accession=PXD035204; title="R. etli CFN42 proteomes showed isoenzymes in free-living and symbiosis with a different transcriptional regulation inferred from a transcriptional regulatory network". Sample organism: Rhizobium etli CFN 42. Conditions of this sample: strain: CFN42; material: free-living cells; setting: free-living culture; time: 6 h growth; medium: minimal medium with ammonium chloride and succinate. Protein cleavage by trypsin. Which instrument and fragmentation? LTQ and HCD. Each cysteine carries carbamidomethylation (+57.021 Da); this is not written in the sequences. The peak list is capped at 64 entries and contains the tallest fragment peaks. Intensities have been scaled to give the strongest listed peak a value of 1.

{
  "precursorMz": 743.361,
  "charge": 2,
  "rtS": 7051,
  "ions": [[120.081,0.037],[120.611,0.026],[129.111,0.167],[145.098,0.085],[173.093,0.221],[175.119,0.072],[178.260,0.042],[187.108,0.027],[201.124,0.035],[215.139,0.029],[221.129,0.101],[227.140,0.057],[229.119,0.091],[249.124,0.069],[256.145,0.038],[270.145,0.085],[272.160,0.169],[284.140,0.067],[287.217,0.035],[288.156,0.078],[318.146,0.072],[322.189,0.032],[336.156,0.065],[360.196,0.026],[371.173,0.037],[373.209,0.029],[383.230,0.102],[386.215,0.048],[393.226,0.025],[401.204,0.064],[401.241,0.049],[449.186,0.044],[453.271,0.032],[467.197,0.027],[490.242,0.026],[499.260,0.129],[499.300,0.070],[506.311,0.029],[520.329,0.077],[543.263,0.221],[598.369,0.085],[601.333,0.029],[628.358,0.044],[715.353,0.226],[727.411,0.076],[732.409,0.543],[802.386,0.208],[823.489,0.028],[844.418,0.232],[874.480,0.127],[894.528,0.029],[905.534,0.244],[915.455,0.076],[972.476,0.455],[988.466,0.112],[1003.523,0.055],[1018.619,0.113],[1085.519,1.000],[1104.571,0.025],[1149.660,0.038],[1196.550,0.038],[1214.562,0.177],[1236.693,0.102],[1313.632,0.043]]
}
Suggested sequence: TAVEPWSPQWER
Reliability: near certain
Alternative assignments: none found
PTMs: none
Calculated monoisotopic mass: 1484.7048 Da
Cleavages seen: 8 of 11
Protein's organism: Rhizobium etli
Precursor neutral mass: 1484.707 Da
Order taken from the database: T1-A2, P8-Q9, W10-E11
Fragment assignments:
y8	1085.519
y5	715.353
y8++	543.263
b2	173.093
y6	802.386
y9	1214.562
b3	272.160
y7	988.466
a2	145.098
y1	175.119
b4	401.204
y10	1313.632
y9-H2O	1196.550
int(PWS)	371.173
a4	373.209
y3	490.242